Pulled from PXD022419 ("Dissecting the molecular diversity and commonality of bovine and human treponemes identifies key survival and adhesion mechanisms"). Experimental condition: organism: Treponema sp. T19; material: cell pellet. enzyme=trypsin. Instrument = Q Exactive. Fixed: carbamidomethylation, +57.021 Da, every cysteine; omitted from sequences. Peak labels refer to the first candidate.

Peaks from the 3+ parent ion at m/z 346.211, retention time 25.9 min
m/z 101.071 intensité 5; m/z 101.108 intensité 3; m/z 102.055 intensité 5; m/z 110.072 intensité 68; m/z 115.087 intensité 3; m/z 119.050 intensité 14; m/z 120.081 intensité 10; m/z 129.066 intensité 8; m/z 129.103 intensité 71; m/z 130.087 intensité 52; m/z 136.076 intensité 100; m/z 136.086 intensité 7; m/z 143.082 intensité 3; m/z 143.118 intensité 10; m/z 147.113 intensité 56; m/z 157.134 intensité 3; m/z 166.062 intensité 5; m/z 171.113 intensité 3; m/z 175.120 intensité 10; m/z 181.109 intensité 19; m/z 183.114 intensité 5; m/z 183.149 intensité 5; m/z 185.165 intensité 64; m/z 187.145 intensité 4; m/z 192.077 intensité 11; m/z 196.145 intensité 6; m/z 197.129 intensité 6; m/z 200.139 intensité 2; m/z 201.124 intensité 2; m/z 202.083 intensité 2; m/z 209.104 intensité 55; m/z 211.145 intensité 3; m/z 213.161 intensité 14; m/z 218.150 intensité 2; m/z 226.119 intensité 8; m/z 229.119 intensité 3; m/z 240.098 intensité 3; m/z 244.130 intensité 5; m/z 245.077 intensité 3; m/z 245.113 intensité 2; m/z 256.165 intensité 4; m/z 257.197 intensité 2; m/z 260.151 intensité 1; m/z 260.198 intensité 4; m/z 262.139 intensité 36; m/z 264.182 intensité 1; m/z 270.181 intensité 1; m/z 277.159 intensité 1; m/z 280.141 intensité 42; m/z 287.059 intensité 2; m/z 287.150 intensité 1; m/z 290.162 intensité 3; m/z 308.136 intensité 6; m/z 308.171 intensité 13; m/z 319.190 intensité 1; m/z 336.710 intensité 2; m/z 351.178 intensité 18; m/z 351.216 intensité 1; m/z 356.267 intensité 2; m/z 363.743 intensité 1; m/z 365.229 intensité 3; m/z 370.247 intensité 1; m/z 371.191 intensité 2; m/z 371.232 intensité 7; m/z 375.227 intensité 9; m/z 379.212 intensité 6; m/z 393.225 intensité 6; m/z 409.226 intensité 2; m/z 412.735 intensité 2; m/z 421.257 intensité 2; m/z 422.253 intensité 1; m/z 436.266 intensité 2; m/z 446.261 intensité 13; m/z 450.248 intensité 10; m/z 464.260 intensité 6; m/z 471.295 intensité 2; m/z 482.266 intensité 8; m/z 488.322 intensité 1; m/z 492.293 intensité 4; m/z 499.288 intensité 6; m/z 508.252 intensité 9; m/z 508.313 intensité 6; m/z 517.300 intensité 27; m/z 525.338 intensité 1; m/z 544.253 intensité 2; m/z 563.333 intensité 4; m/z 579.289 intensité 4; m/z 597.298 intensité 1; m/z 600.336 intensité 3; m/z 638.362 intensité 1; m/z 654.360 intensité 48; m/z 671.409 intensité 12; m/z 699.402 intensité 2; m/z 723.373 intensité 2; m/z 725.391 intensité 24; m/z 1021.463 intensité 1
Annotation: 101.108 (imm(K)), 110.072 (imm(H)), 115.087 (int(AA-CO)), 129.103 (y1-H2O), 130.087 (y1-NH3), 143.082 (int(AA)), 143.118 (int(VA-CO)), 147.113 (y1), 171.113 (int(VA)), 181.109 (int(AH-CO)), 185.165 (a2), 201.124 (int(ID-CO)), 209.104 (int(AH)), 213.161 (b2), 229.119 (int(ID)), 244.130 (y2-H2O), 245.113 (y2-NH3), 256.165 (int(AAI)), 262.139 (y2), 280.141 (int(AHA)), 308.171 (int(VAH)), 351.178 (int(AHAA)), 371.191 (int(AAID)), 375.227 (y3), 379.212 (int(VAHA)), 393.225 (int(HAAI)), 412.735 (y8 2+), 421.257 (int(LVAH)), 446.261 (y4), 499.288 (y5-H2O), 517.300 (y5), 654.360 (y6), 725.391 (y7)
Proposed sequence: VLVAHAAIDK (99%)
Theoretical neutral mass: 1035.6077 Da; Matched intensity: 66%; Bond coverage: 8 of 9; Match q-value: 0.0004; From protein: Ribose-5-phosphate isomerase A (rpiA, A0AA87TEU0); Position in protein: 12-21; Neutral mass: 1035.611 Da; Order not fixed by the main ion series: V1-L2